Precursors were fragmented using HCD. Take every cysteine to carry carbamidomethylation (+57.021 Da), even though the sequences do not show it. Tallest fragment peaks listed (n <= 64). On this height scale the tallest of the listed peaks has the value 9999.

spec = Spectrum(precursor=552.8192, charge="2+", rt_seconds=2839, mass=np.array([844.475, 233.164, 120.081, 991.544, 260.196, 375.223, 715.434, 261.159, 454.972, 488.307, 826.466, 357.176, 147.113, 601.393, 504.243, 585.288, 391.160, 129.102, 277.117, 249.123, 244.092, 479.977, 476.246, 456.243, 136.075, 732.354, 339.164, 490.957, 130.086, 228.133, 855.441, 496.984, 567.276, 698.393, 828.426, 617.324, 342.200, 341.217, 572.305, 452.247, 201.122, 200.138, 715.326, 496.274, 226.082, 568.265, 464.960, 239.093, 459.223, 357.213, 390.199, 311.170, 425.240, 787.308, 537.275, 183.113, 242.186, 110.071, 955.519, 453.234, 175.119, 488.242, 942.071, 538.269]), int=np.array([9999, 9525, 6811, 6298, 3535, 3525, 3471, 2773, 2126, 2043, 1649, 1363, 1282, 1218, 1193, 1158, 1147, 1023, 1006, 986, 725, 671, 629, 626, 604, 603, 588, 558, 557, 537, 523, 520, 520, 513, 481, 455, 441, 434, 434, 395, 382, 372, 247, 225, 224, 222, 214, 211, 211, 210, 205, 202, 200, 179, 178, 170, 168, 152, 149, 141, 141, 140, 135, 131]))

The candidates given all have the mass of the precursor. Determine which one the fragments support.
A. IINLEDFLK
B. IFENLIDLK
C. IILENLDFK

B, peptide IFENLIDLK.

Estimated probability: 99%
Fragment matches: 147.113 -> y1, 260.196 -> y2, 375.223 -> y3, 488.307 -> y4, 601.393 -> y5, 715.434 -> y6, 844.475 -> y7, 991.544 -> y8, 496.274 -> y8(2+), 261.159 -> b2, 390.199 -> b3, 504.243 -> b4, 617.324 -> b5, 129.102 -> y1-H2O, 130.086 -> y1-NH3, 242.186 -> y2-H2O, 357.213 -> y3-H2O, 826.466 -> y7-H2O, 233.164 -> a2, 476.246 -> a4, 200.138 -> int(NL-CO), 226.082 -> int(EN-H2O), 228.133 -> int(NL), 244.092 -> int(EN), 249.123 -> int(FE-CO), 277.117 -> int(FE), 339.164 -> int(ENL-H2O), 341.217 -> int(NLI), 342.200 -> int(LID), 357.176 -> int(ENL), 391.160 -> int(FEN), 456.243 -> int(NLID), 120.081 -> Imm-F